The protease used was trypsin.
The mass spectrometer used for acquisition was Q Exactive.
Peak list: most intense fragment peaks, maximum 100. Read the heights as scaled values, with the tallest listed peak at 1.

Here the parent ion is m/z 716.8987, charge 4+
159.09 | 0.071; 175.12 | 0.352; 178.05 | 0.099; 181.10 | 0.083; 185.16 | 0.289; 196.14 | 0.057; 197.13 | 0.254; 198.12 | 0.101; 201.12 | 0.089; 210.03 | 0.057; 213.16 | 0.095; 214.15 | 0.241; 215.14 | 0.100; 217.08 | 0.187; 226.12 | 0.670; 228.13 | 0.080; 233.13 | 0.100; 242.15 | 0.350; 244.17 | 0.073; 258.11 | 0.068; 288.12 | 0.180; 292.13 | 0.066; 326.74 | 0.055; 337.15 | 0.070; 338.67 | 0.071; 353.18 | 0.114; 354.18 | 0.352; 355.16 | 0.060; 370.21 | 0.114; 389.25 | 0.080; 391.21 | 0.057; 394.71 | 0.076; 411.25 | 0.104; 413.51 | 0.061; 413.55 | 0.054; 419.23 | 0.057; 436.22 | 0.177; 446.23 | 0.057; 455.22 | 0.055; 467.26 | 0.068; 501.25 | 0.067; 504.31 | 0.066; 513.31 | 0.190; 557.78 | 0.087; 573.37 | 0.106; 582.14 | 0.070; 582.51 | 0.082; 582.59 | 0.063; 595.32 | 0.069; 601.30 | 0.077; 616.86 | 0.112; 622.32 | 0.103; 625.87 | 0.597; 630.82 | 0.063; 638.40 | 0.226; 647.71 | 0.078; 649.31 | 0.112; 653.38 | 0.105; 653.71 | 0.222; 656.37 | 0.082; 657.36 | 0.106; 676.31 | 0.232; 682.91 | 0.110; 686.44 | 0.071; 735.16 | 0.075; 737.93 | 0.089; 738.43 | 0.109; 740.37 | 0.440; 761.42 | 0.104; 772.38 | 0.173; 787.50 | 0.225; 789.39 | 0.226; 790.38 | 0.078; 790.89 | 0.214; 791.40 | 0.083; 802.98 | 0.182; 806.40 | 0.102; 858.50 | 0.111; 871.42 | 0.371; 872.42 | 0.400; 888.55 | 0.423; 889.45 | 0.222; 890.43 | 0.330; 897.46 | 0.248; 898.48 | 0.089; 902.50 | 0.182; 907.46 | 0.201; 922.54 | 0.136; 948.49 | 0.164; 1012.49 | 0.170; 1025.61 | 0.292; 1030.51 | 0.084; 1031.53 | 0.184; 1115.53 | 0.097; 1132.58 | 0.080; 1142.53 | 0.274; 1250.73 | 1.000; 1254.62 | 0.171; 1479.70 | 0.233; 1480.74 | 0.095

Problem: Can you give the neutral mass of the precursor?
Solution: 2863.566 Da, i.e. (m/z − 1.00728) × 4.

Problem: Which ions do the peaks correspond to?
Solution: 175.12 -> y1 +R | 389.25 -> y3 +IT | 573.37 -> y5 +AI | 686.44 -> y6 +L | 787.50 -> y7 +T | 888.55 -> y8 +T | 1025.61 -> y9 +H | 513.31 -> y9 2+ | 1250.73 -> y11 +PQ | 625.87 -> y11 2+ | 802.98 -> y14 2+ +IQI | 653.38 -> y17 3+ +PQQ | 242.15 -> b2 +QL | 806.40 -> b7 | 907.46 -> b8 +T | 1132.58 -> b10 +PQ | 630.82 -> b11 2+ +Q | 504.31 -> y9-H2O 2+ | 616.86 -> y11-H2O 2+ | 737.93 -> y13-NH3 2+ | 858.50 -> y15-NH3 2+ | 922.54 -> y16-NH3 2+ | 353.18 -> b3-H2O | 676.31 -> b6-NH3 | 789.39 -> b7-NH3 | 394.71 -> b7-H2O 2+ | 889.45 -> b8-H2O | 890.43 -> b8-NH3 | 1115.53 -> b10-NH3 | 557.78 -> b10-H2O 2+ | 214.15 -> a2 | 197.13 -> int. LT-H2O | 198.12 -> int. PQ-CO | 215.14 -> int. LT | 226.12 -> int. PQ | 258.11 -> int. EQ | 354.18 -> int. PQQ | 370.21 -> int. QQI | 455.22 -> int. TPQQ | 467.26 -> int. PQQI | 595.32 -> int. PQQIQ | 653.71 -> y17 3+ isotope | 738.43 -> y13-NH3 2+ isotope

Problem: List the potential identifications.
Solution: QLEQHGLTPQQIQIPQHTTLAIITR, 99%

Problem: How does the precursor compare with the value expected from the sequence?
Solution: From the calculated m/z, 716.8990, an error of -0.4 ppm follows.

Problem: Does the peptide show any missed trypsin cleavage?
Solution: No missed sites.

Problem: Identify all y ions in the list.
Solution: y1, y3, y5, y6, y7, y8, y9, y11, y14 and y17.

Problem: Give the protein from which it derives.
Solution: Lon protease homolog 2, peroxisomal (Lonp2, Q9DBN5), residues 530 to 554.